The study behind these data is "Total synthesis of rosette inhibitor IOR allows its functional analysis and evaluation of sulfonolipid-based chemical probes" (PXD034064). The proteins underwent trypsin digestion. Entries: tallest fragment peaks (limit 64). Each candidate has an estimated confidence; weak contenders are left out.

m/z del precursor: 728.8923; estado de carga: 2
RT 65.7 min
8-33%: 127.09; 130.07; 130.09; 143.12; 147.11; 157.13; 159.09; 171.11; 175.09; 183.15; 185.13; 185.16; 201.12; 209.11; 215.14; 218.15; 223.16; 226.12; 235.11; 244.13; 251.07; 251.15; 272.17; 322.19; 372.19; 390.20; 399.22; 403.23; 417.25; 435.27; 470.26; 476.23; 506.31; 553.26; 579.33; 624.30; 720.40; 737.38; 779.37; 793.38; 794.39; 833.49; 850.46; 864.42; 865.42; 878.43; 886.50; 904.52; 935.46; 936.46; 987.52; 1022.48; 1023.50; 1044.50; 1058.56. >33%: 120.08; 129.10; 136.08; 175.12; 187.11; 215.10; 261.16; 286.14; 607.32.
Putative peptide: DVALAHILAYENK
Est. probability: 99%
Modified residues: none
Elemental formula: C66H105N17O20
Monoisotopic mass: 1455.7722 Da
Mass error: -1.5 ppm
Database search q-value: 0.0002
Source protein: Cinnamyl-alcohol dehydrogenase family/CAD family (PTSG_01107, F2U0U2)
Protein's organism: Salpingoeca rosetta
Neutral mass: 1455.770 Da
Order not shown by the fragments: D1-V2
Matched peaks: 147.11 = y1+, 261.16 = y2+, 390.20 = y3+, 553.26 = y4+, 624.30 = y5+, 737.38 = y6+, 850.46 = y7+, 987.52 = y8+, 1058.56 = y9+, 215.10 = b2+, 286.14 = b3+, 399.22 = b4+, 470.26 = b5+, 607.32 = b6+, 720.40 = b7+, 833.49 = b8+, 417.25 = b8++, 904.52 = b9+, 129.10 = y1-H2O+, 130.09 = y1-NH3+, 244.13 = y2-NH3+, 372.19 = y3-H2O+, 886.50 = b9-H2O+, 187.11 = a2+, 143.12 = internal VA-CO, 157.13 = internal AL-CO, 171.11 = internal VA, 185.13 = internal AL, 223.16 = internal HI-CO, 235.11 = internal AY, 251.15 = internal HI, 322.19 = internal LAH, 435.27 = internal LAHI, 136.08 = imm. Y